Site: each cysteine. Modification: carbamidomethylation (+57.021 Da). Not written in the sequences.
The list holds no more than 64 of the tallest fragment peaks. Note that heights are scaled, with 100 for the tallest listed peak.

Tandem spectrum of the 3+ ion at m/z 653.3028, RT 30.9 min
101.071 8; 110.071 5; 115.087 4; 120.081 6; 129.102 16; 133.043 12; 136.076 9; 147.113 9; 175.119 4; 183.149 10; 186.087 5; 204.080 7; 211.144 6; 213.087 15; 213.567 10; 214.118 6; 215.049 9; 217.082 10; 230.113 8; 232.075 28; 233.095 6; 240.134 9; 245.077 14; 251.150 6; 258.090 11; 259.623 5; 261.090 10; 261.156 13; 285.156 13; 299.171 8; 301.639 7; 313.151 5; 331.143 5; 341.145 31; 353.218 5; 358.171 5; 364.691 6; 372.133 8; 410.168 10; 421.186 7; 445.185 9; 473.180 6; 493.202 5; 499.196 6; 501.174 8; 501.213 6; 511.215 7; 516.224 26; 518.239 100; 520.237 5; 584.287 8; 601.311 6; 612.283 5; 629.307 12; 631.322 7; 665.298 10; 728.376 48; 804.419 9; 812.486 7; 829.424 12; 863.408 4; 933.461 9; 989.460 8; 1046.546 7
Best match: ACVNALPDQCTPLPCNK (0.50); or ACVNAIPDQCTPLPCNK (0.50)
The I/L forms fit the peaks equally well.
Interpreted peaks for the leading candidate:
101.071 8 imm. Q; 110.071 5 none; 115.087 4 none; 120.081 6 none; 129.102 16 y1-H2O; 133.043 12 imm. C(cam); 136.076 9 none; 147.113 9 y1; 175.119 4 none; 183.149 10 internal-LP-CO; 186.087 5 internal-NA; 204.080 7 a2; 211.144 6 internal-LP; 213.087 15 internal-PD; 213.567 10 none; 214.118 6 internal-VN; 215.049 9 none; 217.082 10 none; 230.113 8 none; 232.075 28 b2; 233.095 6 none; 240.134 9 none; 245.077 14 none; 251.150 6 none; 258.090 11 internal-PC; 259.623 5 y4^2; 261.090 10 none; 261.156 13 y2; 285.156 13 internal-VNA; 299.171 8 internal-NAL; 301.639 7 none; 313.151 5 none; 331.143 5 b3; 341.145 31 internal-PDQ; 353.218 5 none; 358.171 5 none; 364.691 6 y6^2; 372.133 8 internal-PCN; 410.168 10 none; 421.186 7 y3; 445.185 9 b4; 473.180 6 none; 493.202 5 none; 499.196 6 b5-NH3; 501.174 8 internal-PDQC; 501.213 6 y4-NH3; 511.215 7 none; 516.224 26 b5; 518.239 100 y4; 520.237 5 none; 584.287 8 none; 601.311 6 a6; 612.283 5 b6-NH3; 629.307 12 b6; 631.322 7 y5; 665.298 10 y11^2; 728.376 48 y6; 804.419 9 none; 812.486 7 none; 829.424 12 y7; 863.408 4 none; 933.461 9 none; 989.460 8 y8; 1046.546 7 none

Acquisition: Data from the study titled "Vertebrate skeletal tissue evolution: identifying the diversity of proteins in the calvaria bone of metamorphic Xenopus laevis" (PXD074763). Sample source (organism): Xenopus laevis. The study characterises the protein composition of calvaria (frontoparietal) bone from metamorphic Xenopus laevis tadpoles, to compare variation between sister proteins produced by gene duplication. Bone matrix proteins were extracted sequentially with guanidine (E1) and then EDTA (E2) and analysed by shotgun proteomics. Sample conditions: material: calvaria bone (frontoparietal); time: stage NF60 (metamorphic tadpole). The peptides come from proteins digested with trypsin. The instrument in this experiment was Q Exactive HF-X; ions were fragmented by HCD.